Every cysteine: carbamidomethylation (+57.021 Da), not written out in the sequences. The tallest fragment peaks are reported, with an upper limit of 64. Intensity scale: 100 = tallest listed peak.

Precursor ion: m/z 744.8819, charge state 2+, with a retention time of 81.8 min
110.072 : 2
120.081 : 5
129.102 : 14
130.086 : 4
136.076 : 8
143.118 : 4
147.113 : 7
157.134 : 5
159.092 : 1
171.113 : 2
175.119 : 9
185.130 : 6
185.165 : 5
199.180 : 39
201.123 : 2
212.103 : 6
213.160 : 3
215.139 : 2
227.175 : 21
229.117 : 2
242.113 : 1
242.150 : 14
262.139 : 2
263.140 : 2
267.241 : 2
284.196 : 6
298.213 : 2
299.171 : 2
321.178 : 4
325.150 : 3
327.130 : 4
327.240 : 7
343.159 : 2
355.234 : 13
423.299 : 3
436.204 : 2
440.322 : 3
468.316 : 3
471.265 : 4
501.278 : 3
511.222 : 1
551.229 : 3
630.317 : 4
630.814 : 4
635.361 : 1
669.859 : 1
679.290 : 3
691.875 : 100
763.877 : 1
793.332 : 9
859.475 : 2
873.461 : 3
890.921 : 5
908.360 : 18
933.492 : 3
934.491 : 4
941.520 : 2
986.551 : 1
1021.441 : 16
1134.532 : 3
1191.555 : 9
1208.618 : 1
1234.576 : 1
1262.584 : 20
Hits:
1) LIAGLLDNQDDSSK	very strong, 99%
Calculated monoisotopic mass: 1487.7468 Da
Precursor mass error: +1.7 ppm
Intensity explained: 50%
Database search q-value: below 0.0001
Species: Nematostella vectensis
Neutral mass: 1487.749 Da
Residues the ladder does not order: none
Peak labels:
110.072 : 2 ?
120.081 : 5 ?
129.102 : 14 y1-H2O
130.086 : 4 y1-NH3
136.076 : 8 ?
143.118 : 4 ?
147.113 : 7 y1
157.134 : 5 ?
159.092 : 1 ?
171.113 : 2 ?
175.119 : 9 ?
185.130 : 6 ?
185.165 : 5 ?
199.180 : 39 a2
201.123 : 2 ?
212.103 : 6 ?
213.160 : 3 ?
215.139 : 2 ?
227.175 : 21 b2
229.117 : 2 ?
242.113 : 1 ?
242.150 : 14 int(IAG)
262.139 : 2 ?
263.140 : 2 ?
267.241 : 2 ?
284.196 : 6 int(GLL)
298.213 : 2 b3
299.171 : 2 ?
321.178 : 4 y3
325.150 : 3 ?
327.130 : 4 ?
327.240 : 7 a4
343.159 : 2 int(LDN)
355.234 : 13 b4
423.299 : 3 ?
436.204 : 2 y4
440.322 : 3 a5
468.316 : 3 b5
471.265 : 4 ?
501.278 : 3 ?
511.222 : 1 y9 2+
551.229 : 3 y5
630.317 : 4 ?
630.814 : 4 ?
635.361 : 1 ?
669.859 : 1 ?
679.290 : 3 y6
691.875 : 100 ?
763.877 : 1 ?
793.332 : 9 y7
859.475 : 2 ?
873.461 : 3 ?
890.921 : 5 ?
908.360 : 18 y8
933.492 : 3 ?
934.491 : 4 ?
941.520 : 2 ?
986.551 : 1 ?
1021.441 : 16 y9
1134.532 : 3 y10
1191.555 : 9 y11
1208.618 : 1 ?
1234.576 : 1 ?
1262.584 : 20 y12

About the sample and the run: Origin (species): Nematostella vectensis. Digestion protease: trypsin. The mass spectrometer used was Q Exactive, with HCD as the fragmentation method.